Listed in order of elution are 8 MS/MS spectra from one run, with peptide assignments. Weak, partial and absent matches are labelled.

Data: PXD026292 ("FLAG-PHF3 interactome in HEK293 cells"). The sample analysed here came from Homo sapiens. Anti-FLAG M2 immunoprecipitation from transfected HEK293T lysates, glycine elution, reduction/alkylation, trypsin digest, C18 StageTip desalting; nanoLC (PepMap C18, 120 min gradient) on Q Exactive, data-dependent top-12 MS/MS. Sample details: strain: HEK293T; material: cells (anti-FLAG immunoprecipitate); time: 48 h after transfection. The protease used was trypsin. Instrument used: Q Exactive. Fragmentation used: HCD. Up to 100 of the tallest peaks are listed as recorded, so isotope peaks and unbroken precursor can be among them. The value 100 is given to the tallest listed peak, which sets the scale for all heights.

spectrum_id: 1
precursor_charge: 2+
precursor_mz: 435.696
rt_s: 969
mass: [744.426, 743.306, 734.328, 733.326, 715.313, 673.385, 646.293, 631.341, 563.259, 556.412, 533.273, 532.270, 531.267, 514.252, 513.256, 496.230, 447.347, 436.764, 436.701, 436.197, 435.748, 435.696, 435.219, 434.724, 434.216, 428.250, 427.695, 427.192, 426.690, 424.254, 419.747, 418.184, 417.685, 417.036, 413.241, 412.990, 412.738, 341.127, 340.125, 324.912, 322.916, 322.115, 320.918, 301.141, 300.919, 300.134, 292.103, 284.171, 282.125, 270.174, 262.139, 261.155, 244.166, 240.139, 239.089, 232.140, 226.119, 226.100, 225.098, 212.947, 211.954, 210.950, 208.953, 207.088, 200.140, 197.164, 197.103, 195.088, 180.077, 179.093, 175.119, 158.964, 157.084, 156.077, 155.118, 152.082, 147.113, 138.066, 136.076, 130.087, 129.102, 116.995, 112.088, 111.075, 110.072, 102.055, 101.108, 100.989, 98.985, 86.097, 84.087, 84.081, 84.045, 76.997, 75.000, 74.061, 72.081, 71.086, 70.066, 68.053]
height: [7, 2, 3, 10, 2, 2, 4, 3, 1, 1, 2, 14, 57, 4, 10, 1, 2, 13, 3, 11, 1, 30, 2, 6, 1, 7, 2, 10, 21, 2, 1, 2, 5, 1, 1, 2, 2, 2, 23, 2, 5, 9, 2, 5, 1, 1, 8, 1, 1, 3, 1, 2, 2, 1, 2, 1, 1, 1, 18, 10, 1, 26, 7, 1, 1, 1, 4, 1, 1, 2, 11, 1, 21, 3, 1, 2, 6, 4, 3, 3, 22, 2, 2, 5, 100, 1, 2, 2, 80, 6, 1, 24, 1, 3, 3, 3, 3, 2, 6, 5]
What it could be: {"HSDPW(+15.99)GR": "possible, 55%"}
Peak identities: 70.07 imm(P), 110.07 imm(H), 111.08 imm(H) 13C, 112.09 imm(R-NH3), 175.12 y1, 197.10 a2, 207.09 b2-H2O, 225.10 b2, 226.10 b2 13C, 232.14 y2, 300.13 internal-PW(+15.99), 322.12 b3-H2O, 340.13 b3, 341.13 b3 13C, 426.69 parent-H2O^2, 427.19 parent-H2O^2 13C, 427.70 parent-H2O^2 13C2, 435.70 parent^2, 436.20 parent^2 13C, 436.70 parent^2 13C2, 513.26 y4-H2O, 531.27 y4, 532.27 y4 13C, 533.27 y4 13C2, 646.29 y5, 715.31 y6-H2O, 733.33 y6, 734.33 y6 13C

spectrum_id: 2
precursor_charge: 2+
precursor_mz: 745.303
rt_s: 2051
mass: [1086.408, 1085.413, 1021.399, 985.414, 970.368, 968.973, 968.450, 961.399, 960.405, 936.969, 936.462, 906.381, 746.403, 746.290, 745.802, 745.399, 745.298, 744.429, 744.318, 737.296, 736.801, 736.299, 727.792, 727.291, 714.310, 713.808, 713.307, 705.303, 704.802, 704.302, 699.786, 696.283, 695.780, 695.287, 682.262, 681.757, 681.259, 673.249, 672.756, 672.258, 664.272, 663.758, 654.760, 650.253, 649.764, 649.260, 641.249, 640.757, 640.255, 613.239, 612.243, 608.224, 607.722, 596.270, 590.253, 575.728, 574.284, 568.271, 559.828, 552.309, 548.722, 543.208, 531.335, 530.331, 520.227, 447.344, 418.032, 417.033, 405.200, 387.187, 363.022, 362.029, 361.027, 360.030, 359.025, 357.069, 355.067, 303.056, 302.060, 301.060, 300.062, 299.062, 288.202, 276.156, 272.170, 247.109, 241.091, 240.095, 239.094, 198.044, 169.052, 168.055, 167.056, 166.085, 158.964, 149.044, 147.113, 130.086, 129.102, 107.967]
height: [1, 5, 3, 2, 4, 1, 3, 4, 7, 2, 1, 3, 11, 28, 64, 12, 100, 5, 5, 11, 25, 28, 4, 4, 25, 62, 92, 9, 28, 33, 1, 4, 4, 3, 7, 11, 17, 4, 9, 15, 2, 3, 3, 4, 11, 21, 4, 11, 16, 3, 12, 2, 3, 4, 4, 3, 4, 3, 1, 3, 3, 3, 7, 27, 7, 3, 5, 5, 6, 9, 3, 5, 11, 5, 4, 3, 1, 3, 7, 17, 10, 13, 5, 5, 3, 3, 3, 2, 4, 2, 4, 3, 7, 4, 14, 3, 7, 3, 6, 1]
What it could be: {"VM(+15.99)EEEGLKDEEK with a calcium ion in place of two protons (+37.947 Da) (unlocalised)": "probable, 90%"}
Protein's organism: Homo sapiens
Peak identities: 129.10 y1-H2O, 130.09 y1-NH3, 147.11 y1, 247.11 b2, 276.16 y2, 387.19 y3-H2O, 405.20 y3, 520.23 y4, 543.21 b9^2, 548.72 y9-H2O^2, 607.72 b10^2, 608.22 b10^2 13C, 613.24 y10-H2O^2, 672.26 b11^2, 672.76 b11^2 13C, 695.78 y11^2, 696.28 y11^2 13C, 713.31 parent-CH4SO^2, 713.81 parent-CH4SO^2 13C, 714.31 parent-CH4SO^2 13C2, 736.30 parent-H2O^2, 736.80 parent-H2O^2 13C, 737.30 parent-H2O^2 13C2, 970.37 b8, 985.41 y8, 1085.41 b9, 1086.41 b9 13C

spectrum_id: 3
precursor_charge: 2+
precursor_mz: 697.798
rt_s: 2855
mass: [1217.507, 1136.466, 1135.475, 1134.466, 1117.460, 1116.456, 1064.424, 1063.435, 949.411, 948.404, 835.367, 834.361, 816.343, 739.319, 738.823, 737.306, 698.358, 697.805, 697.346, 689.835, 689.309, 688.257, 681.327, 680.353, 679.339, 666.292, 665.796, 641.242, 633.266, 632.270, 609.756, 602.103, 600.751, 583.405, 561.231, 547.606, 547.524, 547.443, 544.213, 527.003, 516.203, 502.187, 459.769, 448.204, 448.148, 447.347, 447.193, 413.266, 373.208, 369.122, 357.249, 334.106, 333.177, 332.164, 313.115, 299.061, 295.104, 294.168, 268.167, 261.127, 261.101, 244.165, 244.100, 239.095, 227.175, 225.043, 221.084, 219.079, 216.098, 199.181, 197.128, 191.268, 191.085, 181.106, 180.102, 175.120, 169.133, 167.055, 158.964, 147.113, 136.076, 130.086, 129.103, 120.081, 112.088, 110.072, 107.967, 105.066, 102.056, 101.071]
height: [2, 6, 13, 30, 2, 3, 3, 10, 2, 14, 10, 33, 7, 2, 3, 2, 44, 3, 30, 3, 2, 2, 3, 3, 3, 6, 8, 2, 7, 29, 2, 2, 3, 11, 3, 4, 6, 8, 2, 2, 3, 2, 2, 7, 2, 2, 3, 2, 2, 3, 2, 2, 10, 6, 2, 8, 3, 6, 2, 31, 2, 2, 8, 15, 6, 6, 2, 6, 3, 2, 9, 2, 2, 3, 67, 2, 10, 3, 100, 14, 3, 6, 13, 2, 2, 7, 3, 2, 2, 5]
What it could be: {"IM(+15.99)ADNPSW(+15.99)DGEK": "likely, 75%"}
Peak identities: 102.06 imm(E), 129.10 y1-H2O, 130.09 y1-NH3, 147.11 y1, 197.13 b2-CH4SO, 261.13 b2, 268.17 b3-CH4SO, 332.16 b3, 333.18 y3, 334.11 internal-M(+15.99)AD, 447.19 b4, 448.15 internal-M(+15.99)ADN, 448.20 y4, 544.21 b5-NH3, 561.23 b5, 632.27 y5-H2O, 665.80 parent-CH4SO^2, 666.29 parent-CH4SO^2 13C, 688.26 internal-PSW(+15.99)DGE, 737.31 y6, 816.34 y7-H2O, 834.36 y7, 835.37 y7 13C, 948.40 y8, 949.41 y8 13C, 1063.44 y9, 1116.46 y10-H2O, 1117.46 y10-H2O 13C, 1134.47 y10, 1135.48 y10 13C, 1217.51 y11-CH4SO

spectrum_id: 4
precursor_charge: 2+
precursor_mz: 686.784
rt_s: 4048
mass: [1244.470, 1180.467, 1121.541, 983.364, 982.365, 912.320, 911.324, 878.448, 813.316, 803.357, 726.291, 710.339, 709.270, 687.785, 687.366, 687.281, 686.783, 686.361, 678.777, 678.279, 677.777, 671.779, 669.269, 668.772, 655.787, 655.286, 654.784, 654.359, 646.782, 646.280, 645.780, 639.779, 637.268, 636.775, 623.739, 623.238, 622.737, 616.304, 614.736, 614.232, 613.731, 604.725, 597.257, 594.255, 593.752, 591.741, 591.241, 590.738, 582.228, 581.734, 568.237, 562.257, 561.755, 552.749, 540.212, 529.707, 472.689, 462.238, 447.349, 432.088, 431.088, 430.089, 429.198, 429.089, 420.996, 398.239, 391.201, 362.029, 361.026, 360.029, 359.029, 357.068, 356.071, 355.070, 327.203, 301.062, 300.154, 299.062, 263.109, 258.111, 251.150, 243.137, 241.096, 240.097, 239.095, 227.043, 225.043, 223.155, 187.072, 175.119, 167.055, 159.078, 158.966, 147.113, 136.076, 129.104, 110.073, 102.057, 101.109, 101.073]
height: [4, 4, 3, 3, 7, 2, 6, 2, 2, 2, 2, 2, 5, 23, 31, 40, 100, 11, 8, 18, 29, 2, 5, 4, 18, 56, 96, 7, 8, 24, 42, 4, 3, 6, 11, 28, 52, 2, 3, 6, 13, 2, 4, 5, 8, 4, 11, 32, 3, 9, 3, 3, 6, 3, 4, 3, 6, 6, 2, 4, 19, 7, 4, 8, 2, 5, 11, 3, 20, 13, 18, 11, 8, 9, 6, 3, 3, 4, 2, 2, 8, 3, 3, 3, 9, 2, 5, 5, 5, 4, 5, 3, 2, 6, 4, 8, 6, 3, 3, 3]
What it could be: {"GEIEIESDAPM(+15.99)K plus a calcium ion in place of two protons (+37.947 Da), site not determined": "likely, 70%"}
Peak identities: 147.11 y1, 159.08 a2, 187.07 b2, 300.15 b3, 327.20 y3-CH4SO, 391.20 y3, 398.24 y4-CH4SO, 429.20 b4, 462.24 y4, 472.69 y8^2, 561.76 y10-CH4SO^2, 562.26 y10-CH4SO^2 13C, 593.75 y10^2, 594.26 y10^2 13C, 654.78 parent-CH4SO^2, 655.29 parent-CH4SO^2 13C, 655.79 parent-CH4SO^2 13C2, 677.78 parent-H2O^2, 678.28 parent-H2O^2 13C, 678.78 parent-H2O^2 13C2, 686.78 parent^2, 687.28 parent^2 13C, 687.79 parent^2 13C2, 709.27 b6, 911.32 b8, 912.32 b8 13C, 982.37 b9, 983.36 b9 13C

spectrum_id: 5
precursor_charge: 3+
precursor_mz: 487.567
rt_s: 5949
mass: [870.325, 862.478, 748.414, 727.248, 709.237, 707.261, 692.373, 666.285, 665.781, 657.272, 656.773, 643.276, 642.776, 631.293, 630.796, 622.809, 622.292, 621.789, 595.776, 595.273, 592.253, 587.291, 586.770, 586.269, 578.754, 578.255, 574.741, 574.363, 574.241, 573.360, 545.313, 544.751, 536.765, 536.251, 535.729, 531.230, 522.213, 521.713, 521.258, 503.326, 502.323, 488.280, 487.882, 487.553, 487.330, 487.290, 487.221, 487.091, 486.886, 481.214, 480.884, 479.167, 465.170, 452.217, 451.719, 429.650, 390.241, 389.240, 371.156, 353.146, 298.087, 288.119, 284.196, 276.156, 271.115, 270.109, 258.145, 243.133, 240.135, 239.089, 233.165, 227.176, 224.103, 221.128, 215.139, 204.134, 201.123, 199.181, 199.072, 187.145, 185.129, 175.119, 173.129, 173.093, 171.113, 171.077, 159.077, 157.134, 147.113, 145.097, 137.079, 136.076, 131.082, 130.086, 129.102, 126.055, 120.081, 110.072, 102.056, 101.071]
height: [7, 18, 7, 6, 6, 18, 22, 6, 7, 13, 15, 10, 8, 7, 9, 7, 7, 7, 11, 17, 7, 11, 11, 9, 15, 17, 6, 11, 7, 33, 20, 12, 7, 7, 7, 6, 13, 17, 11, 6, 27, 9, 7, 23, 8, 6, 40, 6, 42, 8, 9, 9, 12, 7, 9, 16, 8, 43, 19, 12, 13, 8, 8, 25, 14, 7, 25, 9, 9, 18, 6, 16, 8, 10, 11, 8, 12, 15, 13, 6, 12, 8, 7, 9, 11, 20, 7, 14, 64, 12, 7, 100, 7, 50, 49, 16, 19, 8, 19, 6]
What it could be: {"ESATADAGYAILEK and a sodium ion in place of a proton (+21.982 Da), position not fixed by the fragments": "probable, 90%"}
Protein's organism: Homo sapiens
Peak identities: 102.06 a1, 129.10 y1-H2O, 130.09 y1-NH3, 136.08 imm(Y), 137.08 imm(Y) 13C, 147.11 y1, 199.07 b2-H2O, 258.15 y2-H2O, 270.11 b3-H2O, 276.16 y2, 288.12 b3, 371.16 b4-H2O, 389.24 y3, 390.24 y3 13C, 502.32 y4, 503.33 y4 13C, 536.77 y10^2, 573.36 y5, 574.36 y5 13C, 587.29 y11^2, 622.81 y12^2, 707.26 b8-H2O, 870.33 b9-H2O

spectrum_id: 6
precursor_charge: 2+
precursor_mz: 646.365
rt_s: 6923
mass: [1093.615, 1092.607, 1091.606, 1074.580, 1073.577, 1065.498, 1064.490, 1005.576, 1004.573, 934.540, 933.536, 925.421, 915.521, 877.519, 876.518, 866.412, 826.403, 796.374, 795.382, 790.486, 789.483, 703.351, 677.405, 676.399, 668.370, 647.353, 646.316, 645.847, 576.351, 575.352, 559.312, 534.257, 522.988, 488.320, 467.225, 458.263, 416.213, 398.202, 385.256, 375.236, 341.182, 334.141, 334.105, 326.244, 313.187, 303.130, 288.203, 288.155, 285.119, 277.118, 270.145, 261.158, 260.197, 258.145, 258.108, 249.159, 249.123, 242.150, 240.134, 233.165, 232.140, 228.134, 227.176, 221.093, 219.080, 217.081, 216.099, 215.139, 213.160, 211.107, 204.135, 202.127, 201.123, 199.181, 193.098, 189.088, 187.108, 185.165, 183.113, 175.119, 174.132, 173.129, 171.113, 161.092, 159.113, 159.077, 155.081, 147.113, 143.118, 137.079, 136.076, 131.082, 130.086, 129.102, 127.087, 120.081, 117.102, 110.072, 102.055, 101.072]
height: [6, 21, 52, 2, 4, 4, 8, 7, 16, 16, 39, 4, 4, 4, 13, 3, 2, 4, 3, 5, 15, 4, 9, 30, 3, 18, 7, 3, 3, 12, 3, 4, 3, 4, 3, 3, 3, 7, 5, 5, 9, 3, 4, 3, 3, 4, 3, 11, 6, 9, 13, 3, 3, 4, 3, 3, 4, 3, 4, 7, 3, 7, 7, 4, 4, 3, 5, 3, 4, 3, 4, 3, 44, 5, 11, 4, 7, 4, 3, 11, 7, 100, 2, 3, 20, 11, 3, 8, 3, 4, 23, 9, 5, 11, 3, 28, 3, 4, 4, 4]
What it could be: {"SISAGSLTSLSLR": "confident, 99%"}
Mods: none
Calculated mass: 1290.7143 Da
Protein's organism: Homo sapiens
Cleavage: one end was not made by the enzyme
Order not fixed by the main ion series: S1-I2
Peak identities: 131.08 internal-SA-CO, 159.08 internal-SA, 161.09 internal-TS-CO, 173.13 a2, 174.13 a2 13C, 175.12 y1, 183.11 b2-H2O, 189.09 internal-TS, 201.12 b2, 202.13 b2 13C, 215.14 internal-LT, 216.10 internal-SAG, 240.13 internal-GSL-H2O, 258.15 internal-GSL, 270.15 b3-H2O, 288.16 b3, 288.20 y2, 303.13 internal-SAGS, 341.18 b4-H2O, 375.24 y3, 398.20 b5-H2O, 416.21 b5, 458.26 y9-H2O^2, 488.32 y4, 575.35 y5, 576.35 y5 13C, 676.40 y6, 677.41 y6 13C, 789.48 y7, 790.49 y7 13C, 876.52 y8, 877.52 y8 13C, 915.52 y9-H2O, 933.54 y9, 934.54 y9 13C, 1004.57 y10, 1005.58 y10 13C, 1091.61 y11, 1092.61 y11 13C, 1093.62 y11 13C2

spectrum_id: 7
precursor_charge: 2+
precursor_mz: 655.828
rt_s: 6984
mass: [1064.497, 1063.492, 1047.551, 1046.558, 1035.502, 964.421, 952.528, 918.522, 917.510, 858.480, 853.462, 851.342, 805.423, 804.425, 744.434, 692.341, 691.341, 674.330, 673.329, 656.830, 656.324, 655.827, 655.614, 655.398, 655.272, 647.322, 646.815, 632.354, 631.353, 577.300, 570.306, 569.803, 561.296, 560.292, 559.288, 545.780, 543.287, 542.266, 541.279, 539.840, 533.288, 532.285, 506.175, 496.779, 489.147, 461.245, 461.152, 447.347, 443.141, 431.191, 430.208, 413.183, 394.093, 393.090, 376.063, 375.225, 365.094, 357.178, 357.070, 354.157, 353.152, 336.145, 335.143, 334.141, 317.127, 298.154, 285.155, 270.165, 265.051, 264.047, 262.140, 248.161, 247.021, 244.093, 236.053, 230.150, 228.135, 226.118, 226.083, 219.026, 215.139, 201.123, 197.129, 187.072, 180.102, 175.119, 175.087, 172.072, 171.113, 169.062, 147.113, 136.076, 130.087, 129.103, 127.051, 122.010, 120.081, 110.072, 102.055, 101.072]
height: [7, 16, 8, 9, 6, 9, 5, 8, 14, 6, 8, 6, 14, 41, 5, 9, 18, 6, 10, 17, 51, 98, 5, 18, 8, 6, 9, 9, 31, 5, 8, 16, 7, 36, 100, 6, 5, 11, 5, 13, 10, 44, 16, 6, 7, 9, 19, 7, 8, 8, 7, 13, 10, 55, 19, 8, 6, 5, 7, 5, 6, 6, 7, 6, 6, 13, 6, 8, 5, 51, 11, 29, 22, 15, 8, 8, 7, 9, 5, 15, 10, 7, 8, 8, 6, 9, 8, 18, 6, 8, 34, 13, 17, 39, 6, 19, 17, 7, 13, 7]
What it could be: {"GDGEVLEEIVTK, carrying a sodium ion in place of a proton (+21.982 Da) at an undetermined site": "probable, 90%"}
Protein's organism: Homo sapiens
Peak identities: 102.06 imm(E), 129.10 y1-H2O, 130.09 y1-NH3, 147.11 y1, 230.15 y2-H2O, 248.16 y2, 532.29 y9-H2O^2, 569.80 y10^2, 570.31 y10^2 13C, 646.82 parent-H2O^2, 647.32 parent-H2O^2 13C, 655.83 parent^2, 656.32 parent^2 13C, 656.83 parent^2 13C2, 851.34 b8, 853.46 y7, 952.53 y8, 964.42 b9, 1035.50 a10, 1063.49 b10, 1064.50 b10 13C

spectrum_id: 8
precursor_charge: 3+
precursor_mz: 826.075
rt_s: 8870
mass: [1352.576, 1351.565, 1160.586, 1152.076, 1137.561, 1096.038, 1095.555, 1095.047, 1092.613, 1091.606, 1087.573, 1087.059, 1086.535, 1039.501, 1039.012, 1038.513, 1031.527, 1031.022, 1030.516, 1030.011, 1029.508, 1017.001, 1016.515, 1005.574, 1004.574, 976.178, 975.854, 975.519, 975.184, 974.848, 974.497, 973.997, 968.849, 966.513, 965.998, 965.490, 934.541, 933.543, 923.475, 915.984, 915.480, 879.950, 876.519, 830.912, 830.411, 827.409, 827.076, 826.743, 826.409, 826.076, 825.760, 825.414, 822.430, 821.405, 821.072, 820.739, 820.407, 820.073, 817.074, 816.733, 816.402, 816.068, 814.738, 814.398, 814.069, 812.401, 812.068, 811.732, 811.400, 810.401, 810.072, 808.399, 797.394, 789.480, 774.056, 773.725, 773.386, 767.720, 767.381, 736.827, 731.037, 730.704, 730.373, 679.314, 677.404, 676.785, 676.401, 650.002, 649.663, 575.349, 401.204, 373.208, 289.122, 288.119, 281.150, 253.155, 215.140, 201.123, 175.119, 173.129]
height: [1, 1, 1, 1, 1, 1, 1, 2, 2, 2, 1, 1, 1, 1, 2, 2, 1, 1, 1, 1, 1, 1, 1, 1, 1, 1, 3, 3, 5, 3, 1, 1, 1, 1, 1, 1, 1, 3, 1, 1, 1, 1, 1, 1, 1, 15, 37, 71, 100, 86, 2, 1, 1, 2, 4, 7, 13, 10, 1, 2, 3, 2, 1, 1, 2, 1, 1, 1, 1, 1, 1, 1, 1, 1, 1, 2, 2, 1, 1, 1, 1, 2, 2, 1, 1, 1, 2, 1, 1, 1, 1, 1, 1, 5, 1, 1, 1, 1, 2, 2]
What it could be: no confident match